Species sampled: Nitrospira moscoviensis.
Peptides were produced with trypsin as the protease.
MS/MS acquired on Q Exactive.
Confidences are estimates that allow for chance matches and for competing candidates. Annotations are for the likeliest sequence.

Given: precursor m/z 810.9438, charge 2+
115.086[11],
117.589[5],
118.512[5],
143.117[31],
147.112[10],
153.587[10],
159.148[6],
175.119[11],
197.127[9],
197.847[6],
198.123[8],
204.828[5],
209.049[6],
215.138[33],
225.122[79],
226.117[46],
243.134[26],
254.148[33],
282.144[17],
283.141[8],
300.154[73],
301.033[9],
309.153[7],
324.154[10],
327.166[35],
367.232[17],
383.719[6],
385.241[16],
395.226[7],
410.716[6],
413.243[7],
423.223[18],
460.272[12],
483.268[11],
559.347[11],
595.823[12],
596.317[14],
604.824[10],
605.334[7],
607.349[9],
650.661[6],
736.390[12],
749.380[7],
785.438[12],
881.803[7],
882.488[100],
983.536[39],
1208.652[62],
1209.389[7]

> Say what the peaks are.
y1+ = 147.11, internal-PQ-CO = 198.12, a2+ = 215.14, b2-H2O+ = 225.12, internal-PQ = 226.12, b2+ = 243.13, b3-H2O+ = 282.14, b3+ = 300.15, internal-PQT-H2O = 309.15, internal-PPE = 324.15, internal-PQT = 327.17, a4+ = 385.24, b4-H2O+ = 395.23, b4+ = 413.24, internal-PPEV = 423.22, y4+ = 460.27, y9-H2O++ = 483.27, y5+ = 559.35, y11-H2O++ = 595.82, y11-NH3++ = 596.32, y11++ = 604.82, y7+ = 785.44, y8+ = 882.49, y9+ = 983.54, y11+ = 1208.65

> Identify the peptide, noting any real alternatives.
ELGIPQTPPEVALEK (0.99)

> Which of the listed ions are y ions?
y1, y4, y5, y7, y8, y9 and y11.

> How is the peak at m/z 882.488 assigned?
The peak at m/z 882.488 comes from y8+, that is, the last 8 residues (PPEVALEK), charge 1+.

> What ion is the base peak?
The peak at m/z 882.488 is y8+: the last 8 residues (PPEVALEK), charge 1+.

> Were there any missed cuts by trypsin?
No.